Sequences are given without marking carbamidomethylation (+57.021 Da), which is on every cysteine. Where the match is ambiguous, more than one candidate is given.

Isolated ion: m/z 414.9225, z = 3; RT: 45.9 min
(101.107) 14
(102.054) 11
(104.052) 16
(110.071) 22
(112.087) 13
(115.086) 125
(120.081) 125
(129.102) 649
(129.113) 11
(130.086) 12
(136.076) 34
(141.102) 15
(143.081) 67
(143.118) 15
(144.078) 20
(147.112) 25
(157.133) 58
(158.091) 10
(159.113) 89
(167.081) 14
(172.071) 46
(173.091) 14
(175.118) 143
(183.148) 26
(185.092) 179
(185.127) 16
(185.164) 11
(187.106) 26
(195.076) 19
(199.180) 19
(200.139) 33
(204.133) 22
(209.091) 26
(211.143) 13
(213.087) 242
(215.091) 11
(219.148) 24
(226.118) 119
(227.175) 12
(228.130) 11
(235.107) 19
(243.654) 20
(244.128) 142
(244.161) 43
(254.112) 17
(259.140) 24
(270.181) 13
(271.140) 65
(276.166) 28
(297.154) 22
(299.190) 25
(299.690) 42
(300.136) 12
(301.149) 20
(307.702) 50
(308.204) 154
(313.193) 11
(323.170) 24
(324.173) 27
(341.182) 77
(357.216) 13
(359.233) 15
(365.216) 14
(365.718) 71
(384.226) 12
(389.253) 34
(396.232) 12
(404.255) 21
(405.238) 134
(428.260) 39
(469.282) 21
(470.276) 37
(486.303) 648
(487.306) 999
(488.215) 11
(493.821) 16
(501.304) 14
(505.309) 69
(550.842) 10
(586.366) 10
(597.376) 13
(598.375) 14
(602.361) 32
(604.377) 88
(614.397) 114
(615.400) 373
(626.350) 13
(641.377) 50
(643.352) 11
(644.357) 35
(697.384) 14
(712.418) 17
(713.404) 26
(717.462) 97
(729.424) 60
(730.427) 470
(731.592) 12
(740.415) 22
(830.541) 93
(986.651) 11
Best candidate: AANGVILVTTKR, probability 98%
Modifications: none
Molecular formula: C54H99N17O16
Intensity explained: 13%
Bonds covered: 8 of 11
Measured neutral mass: 1241.746 Da
Stretches of unproven order: G4-V5, T9-K11
Annotated peaks: 101.11: Imm-K, 112.09: Imm-R-NH3, 115.09: a2, 129.11: Imm-R, 143.08: b2, 158.09: y1-NH3, 175.12: y1, 270.18: internal GVI, 271.14: internal NGV, 359.23: y6++, 384.23: internal NGVI, 493.82: y9++, 505.31: y4, 550.84: y10++, 586.37: y11++, 604.38: y5, 717.46: y6, 830.54: y7

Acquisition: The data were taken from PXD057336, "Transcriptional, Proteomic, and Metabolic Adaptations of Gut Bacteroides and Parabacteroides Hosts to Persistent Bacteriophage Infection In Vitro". The peptides result from digestion with trypsin. MS2 spectra: HCD, acquired on Orbitrap Exploris 480.